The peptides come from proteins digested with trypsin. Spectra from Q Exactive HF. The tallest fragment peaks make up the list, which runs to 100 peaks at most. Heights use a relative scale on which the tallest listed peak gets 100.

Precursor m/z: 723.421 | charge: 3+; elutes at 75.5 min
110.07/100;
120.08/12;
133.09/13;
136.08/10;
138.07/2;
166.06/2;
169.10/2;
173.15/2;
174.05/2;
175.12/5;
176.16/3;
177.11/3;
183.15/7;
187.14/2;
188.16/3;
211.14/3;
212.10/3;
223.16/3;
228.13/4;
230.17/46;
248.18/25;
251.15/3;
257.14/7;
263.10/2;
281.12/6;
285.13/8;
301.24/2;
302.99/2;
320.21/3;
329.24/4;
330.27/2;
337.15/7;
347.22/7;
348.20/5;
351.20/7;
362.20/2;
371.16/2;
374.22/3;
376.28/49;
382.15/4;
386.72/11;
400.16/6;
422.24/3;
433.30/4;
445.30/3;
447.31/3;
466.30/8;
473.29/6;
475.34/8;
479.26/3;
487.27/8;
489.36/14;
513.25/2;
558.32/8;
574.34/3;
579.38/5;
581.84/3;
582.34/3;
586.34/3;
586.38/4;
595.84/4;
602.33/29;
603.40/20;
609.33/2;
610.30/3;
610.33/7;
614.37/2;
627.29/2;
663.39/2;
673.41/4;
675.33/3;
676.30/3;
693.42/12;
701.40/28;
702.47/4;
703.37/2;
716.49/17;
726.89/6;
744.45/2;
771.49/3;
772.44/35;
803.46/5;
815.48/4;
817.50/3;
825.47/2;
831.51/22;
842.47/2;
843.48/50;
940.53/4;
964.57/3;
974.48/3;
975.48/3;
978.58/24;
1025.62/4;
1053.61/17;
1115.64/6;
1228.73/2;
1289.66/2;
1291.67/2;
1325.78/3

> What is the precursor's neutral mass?
Mass (neutral) 2167.241 Da, computed as (m/z − 1.00728) × 3.

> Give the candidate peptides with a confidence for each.
[TMT6plex]-GSVEVAAPLHFDLNIK[TMT6plex] (99%)

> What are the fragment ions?
110.07: immonium H, 120.08: immonium F, 169.10: internal AP, 183.15: internal PL-CO, 211.14: internal PL, 223.16: internal LH-CO, 228.13: internal LN, 230.17: whole tag, 251.15: internal LH, 257.14: internal HF-CO, 263.10: internal FD, 285.13: internal HF, 348.20: internal PLH, 374.22: b2, 376.28: y1, 400.16: internal HFD, 445.30: a3, 473.29: b3, 489.36: y2, 513.25: internal LHFD, 558.32: y7++, 574.34: a4, 586.38: y3-NH3, 595.84: b10++, 602.33: b4, 603.40: y3, 610.30: internal PLHFD, 663.39: y9++, 673.41: a5, 701.40: b5, 716.49: y4, 726.89: b12++, 744.45: a6, 772.44: b6, 815.48: a7, 825.47: b7-H2O, 831.51: y5, 843.48: b7, 940.53: b8, 978.58: y6, 1025.62: a9, 1053.61: b9, 1115.64: y7, 1228.73: y8, 1325.78: y9

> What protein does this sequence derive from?
Family with sequence similarity 185 member A (FAM185A, A0A9L0TC60), residues 110 to 125.

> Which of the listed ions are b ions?
b2, b3, b4, b5, b6, b7, b8, b9, b10 and b12.